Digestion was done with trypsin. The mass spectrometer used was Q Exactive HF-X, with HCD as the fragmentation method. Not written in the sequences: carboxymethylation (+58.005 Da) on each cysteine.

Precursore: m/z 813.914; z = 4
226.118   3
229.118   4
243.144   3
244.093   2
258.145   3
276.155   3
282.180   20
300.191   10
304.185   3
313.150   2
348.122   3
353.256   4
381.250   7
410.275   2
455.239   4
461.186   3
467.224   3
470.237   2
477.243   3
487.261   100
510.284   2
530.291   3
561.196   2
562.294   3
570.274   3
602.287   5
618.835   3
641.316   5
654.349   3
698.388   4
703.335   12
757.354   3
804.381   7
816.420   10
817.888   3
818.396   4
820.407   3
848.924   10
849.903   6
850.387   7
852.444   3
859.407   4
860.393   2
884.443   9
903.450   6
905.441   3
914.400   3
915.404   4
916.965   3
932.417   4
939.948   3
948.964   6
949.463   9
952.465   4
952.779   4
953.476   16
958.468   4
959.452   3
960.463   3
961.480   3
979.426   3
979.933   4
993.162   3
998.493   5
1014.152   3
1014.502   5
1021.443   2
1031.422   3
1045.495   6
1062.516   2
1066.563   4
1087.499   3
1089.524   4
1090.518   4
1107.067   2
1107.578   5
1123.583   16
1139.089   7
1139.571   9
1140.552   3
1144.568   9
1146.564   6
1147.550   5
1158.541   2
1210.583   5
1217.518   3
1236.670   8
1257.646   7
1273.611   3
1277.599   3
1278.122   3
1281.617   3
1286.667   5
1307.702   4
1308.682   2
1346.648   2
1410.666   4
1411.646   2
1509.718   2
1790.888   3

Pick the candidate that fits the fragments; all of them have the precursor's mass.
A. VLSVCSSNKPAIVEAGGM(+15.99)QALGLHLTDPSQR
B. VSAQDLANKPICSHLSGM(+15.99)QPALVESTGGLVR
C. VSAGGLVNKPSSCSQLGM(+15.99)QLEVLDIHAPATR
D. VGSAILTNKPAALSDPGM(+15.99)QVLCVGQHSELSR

Answer: A
Totals of matched b and y ions: 23 for A, 3 for B, 4 for C and 1 for D.

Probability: 0.99
Explained peaks: 229.118 = internal-VE; 243.144 = internal-NK; 282.180 = b3-H2O; 300.191 = b3; 313.150 = internal-PSQ; 348.122 = internal-SVC; 381.250 = b4-H2O; 410.275 = internal-KPAI; 467.224 = internal-HLTD; 470.237 = y4-NH3; 477.243 = y8++; 487.261 = y4; 562.294 = y10++; 602.287 = y5; 618.835 = y11++; 654.349 = y12++; 703.335 = y6; 816.420 = y7; 820.407 = y15++; 848.924 = y16++; 852.444 = y17-CH4SO++; 884.443 = y17++; 916.965 = y18-CH4SO++; 939.948 = y18-H2O++; 948.964 = y18++; 949.463 = y18++ 13C; 953.476 = y8; 958.468 = b9-H2O; 959.452 = b9-NH3; 998.493 = y19++; 1014.152 = y29+++; 1066.563 = y9; 1123.583 = y10; 1139.089 = y22++; 1144.568 = b11; 1210.583 = b24-NH3++; 1236.670 = y11; 1257.646 = b12; 1307.702 = y12
Likely interfering peptide: AFVHWYVGEGM(+15.99)EEGEFSEAREDM(+15.99)AALEK, 4+, precursor 813.11. Ions: 276.155 = y2; 455.239 = b4; 641.316 = b5; 804.381 = b6; 903.450 = b7; 960.463 = b8